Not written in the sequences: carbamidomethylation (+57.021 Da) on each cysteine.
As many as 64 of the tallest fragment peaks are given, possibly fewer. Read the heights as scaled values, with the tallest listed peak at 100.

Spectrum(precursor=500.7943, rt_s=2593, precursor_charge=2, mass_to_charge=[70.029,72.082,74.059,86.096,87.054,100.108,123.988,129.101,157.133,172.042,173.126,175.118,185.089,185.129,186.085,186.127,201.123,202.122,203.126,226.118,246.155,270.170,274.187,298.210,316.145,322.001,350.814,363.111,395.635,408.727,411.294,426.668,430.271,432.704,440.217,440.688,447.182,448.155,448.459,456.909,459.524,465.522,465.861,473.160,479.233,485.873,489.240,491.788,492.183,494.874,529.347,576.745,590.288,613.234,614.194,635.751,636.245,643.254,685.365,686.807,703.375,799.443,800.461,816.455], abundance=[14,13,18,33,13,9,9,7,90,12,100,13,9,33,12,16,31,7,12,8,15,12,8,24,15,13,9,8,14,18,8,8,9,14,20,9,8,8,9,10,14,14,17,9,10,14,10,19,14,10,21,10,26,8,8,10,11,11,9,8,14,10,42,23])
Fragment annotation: y1+ 175.118 | y2+ 246.155 | y4+ 430.271 | y5+ 529.347 | y8+ 800.461 | b2+ 201.123 | b3+ 316.145 | a1+ 74.059 | a2+ 173.126 | prec-H2O++ 491.788 | immonium V 72.082 | immonium L/I 86.096
Candidate: TVDGVVLAAR
ID confidence: 85%
Other possibilities: AILLTGAGER (5%)
Modifications: none
Calculated monoisotopic mass: 999.5713 Da
Cleavages seen: 6 of 9
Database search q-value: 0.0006
From protein: Proteasome subunit alpha (psmA, I3R8M7)
Protein's organism: Haloferax mediterranei
Residues whose order the peaks leave open: T1-V2, G4-V5, L7-A8

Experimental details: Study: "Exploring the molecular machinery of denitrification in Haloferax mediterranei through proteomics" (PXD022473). Organism(s): Haloferax mediterranei ATCC 33500. Conditions of this sample: strain: R-4 (ATCC 33500); material: membrane fraction (detergent micelles); genotype: wild type; treatment: anaerobic with 50 mM nitrate (denitrifying); time: 6 days anaerobic incubation; medium: 20% salt water with 0.5% yeast extract; extract: Triton X-100 solubilised membrane proteins; method: reversed-phase peptide LC, positive ESI QTOF, Auto MS/MS. The proteins underwent trypsin digestion. Fragmentation was carried out by CID.